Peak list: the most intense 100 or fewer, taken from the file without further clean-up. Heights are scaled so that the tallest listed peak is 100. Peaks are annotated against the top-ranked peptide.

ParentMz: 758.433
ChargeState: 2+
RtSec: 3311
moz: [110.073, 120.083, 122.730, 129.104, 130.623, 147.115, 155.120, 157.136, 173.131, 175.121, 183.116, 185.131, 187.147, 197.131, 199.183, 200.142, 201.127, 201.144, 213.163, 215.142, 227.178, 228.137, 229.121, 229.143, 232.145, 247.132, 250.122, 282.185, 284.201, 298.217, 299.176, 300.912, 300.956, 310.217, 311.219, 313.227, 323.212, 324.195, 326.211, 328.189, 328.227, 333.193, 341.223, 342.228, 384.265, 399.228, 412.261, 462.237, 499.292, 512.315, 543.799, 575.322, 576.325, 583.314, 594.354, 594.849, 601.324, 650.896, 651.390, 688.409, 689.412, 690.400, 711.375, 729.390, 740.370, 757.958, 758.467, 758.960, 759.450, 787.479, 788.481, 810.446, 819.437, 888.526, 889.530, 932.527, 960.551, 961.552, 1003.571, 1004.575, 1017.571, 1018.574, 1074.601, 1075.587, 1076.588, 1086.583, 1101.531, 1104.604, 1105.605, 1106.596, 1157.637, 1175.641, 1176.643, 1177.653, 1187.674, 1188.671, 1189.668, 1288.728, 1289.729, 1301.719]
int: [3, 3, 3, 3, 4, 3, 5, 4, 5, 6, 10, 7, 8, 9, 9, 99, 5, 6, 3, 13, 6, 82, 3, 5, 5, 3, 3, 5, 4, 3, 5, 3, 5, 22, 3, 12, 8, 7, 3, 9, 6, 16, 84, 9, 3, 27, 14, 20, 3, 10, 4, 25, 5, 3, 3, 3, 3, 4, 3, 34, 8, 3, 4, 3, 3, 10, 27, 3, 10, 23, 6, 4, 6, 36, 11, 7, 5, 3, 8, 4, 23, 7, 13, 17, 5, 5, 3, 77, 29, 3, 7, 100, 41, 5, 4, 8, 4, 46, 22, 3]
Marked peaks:
157.136	int(LA-CO)
173.131	int(TV-CO)
175.121	y1
183.116	int(TV-H2O)
185.131	int(LA)
199.183	int(LL-CO)
200.142	a2
201.127	int(TV)
201.144	a2 13C
213.163	int(VI)
227.178	int(LL)
228.137	b2
229.143	b2 13C
232.145	y2
298.217	int(LLA)
313.227	a3
323.212	b3-H2O
324.195	b3-NH3
333.193	y3
341.223	b3
342.228	b3 13C
384.265	a4
412.261	b4
462.237	y4
499.292	b5
543.799	y10-H2O++
575.322	y5
576.325	y5 13C
688.409	y6
689.412	y6 13C
711.375	b7-H2O
729.390	b7
787.479	y7
788.481	y7 13C
810.446	b8-H2O
888.526	y8
889.530	y8 13C
1017.571	y9
1018.574	y9 13C
1104.604	y10
1105.605	y10 13C
1157.637	y11-H2O
1175.641	y11
1176.643	y11 13C
1177.653	y11 13C2
1288.728	y12
1289.729	y12 13C
Sequences that fit:
1. NLLASETVILETGR | confident, 99%
Explained intensity: 74% | Precursor neutral mass: 1514.851 Da | Residues the ladder does not order: N1-L2

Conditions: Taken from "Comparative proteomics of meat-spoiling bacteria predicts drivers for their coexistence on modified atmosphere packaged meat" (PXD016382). Conditions of this sample: material: bacterial cells; medium: meat simulation medium; time: exponential growth phase. The sample was digested using trypsin. The instrument was Q Exactive HF-X, and the fragmentation method was HCD.